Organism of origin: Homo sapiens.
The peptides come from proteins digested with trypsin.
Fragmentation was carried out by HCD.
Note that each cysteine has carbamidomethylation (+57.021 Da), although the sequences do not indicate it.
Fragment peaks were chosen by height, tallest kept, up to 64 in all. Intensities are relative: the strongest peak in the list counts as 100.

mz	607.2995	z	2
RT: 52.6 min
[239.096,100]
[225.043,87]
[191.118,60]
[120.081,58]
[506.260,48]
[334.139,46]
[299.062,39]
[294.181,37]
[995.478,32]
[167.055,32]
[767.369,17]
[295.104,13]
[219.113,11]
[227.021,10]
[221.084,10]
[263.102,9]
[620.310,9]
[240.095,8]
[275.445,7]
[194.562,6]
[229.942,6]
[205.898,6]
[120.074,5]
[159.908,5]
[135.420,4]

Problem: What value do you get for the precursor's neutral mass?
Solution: 1212.584 Da, which is the difference m/z − 1.00728 multiplied by 2.

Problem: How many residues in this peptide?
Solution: A total of 10 residues.

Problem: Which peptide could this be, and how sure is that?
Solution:
* AFDLFNPN[+0.9840]FK 99%

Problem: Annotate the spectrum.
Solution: F immonium (120.081); a2 (191.118); b2 (219.113); internal FD (263.102); y2 (294.181); b3 (334.139); y4 (506.260); y6 (767.369); y8 (995.478)

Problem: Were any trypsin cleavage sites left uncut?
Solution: Count: 0.

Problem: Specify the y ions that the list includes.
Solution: y2, y4, y6 and y8.